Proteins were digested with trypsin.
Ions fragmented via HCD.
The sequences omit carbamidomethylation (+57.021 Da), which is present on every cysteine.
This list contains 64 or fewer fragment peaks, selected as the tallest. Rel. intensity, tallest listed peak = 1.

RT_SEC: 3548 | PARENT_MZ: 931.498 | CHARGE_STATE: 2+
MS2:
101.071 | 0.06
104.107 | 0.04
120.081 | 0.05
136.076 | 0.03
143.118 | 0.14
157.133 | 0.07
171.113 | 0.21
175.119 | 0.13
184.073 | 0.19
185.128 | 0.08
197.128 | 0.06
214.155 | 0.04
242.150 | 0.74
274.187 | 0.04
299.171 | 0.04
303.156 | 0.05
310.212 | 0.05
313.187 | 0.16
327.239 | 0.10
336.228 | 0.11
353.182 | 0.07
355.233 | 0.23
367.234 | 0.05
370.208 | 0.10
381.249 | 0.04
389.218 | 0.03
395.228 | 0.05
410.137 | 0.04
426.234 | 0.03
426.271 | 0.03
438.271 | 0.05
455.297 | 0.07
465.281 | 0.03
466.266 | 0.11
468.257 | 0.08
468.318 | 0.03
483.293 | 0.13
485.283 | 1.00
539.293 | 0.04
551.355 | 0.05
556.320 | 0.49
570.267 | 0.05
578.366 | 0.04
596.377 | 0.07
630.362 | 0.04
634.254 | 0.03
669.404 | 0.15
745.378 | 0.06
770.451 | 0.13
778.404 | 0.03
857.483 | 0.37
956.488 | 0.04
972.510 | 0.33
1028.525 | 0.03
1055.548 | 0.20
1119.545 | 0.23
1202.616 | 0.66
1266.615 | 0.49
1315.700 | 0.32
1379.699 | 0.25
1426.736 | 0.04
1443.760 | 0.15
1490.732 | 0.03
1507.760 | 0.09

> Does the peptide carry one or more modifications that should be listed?
Yes, it bears oxidation on M8.

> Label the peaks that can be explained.
| m/z | ion |
|---|---|
| 175.119 | y(1) +R |
| 274.187 | y(2) +V |
| 485.283 | y(4) +PN |
| 556.320 | y(5) +A |
| 669.404 | y(6) +L |
| 770.451 | y(7) +T |
| 857.483 | y(8) +S |
| 972.510 | y(9) +D |
| 1119.545 | y(10) +M(+15.99) |
| 1266.615 | y(11) +F |
| 1379.699 | y(12) +I |
| 1507.760 | y(13) +Q |
| 171.113 | b(2) +GI |
| 242.150 | b(3) +A |
| 355.233 | b(4) +L |
| 483.293 | b(5) +Q |
| 596.377 | b(6) +I |
| 468.257 | y(4)-NH3 |
| 539.293 | y(5)-NH3 |
| 1055.548 | y(10)-CH4SO |
| 1202.616 | y(11)-CH4SO |
| 1315.700 | y(12)-CH4SO |
| 1443.760 | y(13)-CH4SO |
| 1490.732 | y(13)-NH3 |
| 745.378 | y(13)-H2O^2+ |
| 465.281 | b(5)-H2O |
| 466.266 | b(5)-NH3 |
| 578.366 | b(6)-H2O |
| 143.118 | a(2) |
| 214.155 | a(3) |
| 327.239 | a(4) |
| 455.297 | a(5) |
| 157.133 | internal IA-CO |
| 185.128 | internal IA |
| 313.187 | internal ALQ |
| 389.218 | internal QIF |
| 410.137 | internal FM(+15.99)D |
| 426.271 | internal IALQ |
| 101.071 | imm. Q |
| 120.081 | imm. F |

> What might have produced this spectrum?
GIALQIFM(+15.99)DSTLAPNVR (0.99)